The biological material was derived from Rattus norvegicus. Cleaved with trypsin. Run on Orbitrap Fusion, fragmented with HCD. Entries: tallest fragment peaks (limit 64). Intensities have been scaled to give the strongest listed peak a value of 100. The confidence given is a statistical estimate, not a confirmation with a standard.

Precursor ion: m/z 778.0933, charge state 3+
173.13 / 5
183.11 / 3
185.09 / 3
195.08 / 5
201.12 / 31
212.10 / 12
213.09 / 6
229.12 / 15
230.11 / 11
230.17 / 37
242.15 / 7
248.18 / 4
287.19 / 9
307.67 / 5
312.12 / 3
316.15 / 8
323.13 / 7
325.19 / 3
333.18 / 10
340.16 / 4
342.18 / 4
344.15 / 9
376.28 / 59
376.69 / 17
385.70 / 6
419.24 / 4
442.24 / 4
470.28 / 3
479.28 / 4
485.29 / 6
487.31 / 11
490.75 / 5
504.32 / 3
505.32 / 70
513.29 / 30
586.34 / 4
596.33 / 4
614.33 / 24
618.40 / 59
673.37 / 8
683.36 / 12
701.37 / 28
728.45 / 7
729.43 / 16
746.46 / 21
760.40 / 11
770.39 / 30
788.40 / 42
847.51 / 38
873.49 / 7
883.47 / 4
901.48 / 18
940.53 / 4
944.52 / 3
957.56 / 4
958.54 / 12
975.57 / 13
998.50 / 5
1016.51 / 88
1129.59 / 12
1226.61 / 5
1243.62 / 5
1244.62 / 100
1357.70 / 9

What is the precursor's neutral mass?
2331.258 Da, calculated as (m/z − 1.00728) × 3.

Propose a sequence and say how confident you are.
(+229.16)-GPETSSLDLDIQTQLEK(+229.16) (confident)

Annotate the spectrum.
y1	376.28
y2	505.32
y3	618.40
y4	746.46
y5	847.51
y6	975.57
b1	287.19
b3	513.29
b4	614.33
b5	701.37
b6	788.40
b7	901.48
b8	1016.51
b9	1129.59
b10	1244.62
b11	1357.70
y2-H2O	487.31
y4-H2O	728.45
y4-NH3	729.43
y6-H2O	957.56
y6-NH3	958.54
y6-H2O²⁺	479.28
b4-H2O	596.33
b5-H2O	683.36
b6-H2O	770.39
b7-H2O	883.47
b8-H2O	998.50
b10-H2O	1226.61
a3	485.29
a4	586.34
a5	673.37
a6	760.40
a7	873.49
internal SL-CO	173.13
internal SL-H2O	183.11
internal SL	201.12
internal QT-H2O	212.10
internal LD	229.12
internal QT	230.11
internal IQ	242.15
internal SLD	316.15
internal DLD	344.15
whole tag	230.17

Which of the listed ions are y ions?
y1, y2, y3, y4, y5 and y6.

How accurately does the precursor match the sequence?
Error +0.2 ppm vs. calculated m/z 778.0931.

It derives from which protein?
PEX5-related protein (Pex5l, Q925N3), residues 136 to 152; the same sequence is also encoded elsewhere (other genes: 1).